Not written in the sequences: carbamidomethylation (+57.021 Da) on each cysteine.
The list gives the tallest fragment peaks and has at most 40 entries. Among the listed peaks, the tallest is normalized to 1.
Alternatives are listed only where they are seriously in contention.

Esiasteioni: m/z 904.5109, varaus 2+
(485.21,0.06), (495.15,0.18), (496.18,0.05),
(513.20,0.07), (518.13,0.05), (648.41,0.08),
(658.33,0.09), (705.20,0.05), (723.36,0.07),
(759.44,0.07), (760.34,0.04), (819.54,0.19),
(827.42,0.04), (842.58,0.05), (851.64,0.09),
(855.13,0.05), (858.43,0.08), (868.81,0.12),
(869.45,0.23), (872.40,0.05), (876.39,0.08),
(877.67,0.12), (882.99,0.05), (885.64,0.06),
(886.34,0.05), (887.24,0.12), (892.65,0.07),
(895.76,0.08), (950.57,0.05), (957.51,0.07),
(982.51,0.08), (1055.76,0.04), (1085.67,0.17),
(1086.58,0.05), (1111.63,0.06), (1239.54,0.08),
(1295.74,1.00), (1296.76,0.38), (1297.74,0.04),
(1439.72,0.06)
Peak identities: y6 at 658.33, y7 +T at 759.44, y8 +V at 858.43, y9 +V at 957.51, y11 +GA at 1085.67, y13 +PI at 1295.74, y13 2+ at 648.41, y17 2+ at 819.54, b6 at 513.20, b8 +PI at 723.36, b11 +GAV at 950.57, b6-H2O at 495.15, a6 at 485.21, precursor-H2O 2+ at 895.76, y7 isotope at 760.34, y11 isotope at 1086.58, y13 isotope at 1296.76
Ranked matches:
* GIGN(deam)GIPIGAVVTTPEIAK | highly likely, 95%
Molecular formula: C81H138N20O26
Monoisotopic mass: 1807.0091 Da
Mass error: -1.0 ppm
Intensity explained: 62%
Backbone bonds with an ion: 7 of 18

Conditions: The peptides result from digestion with trypsin. Frag. method: CID. Fragment tolerance: 0.5 m/z.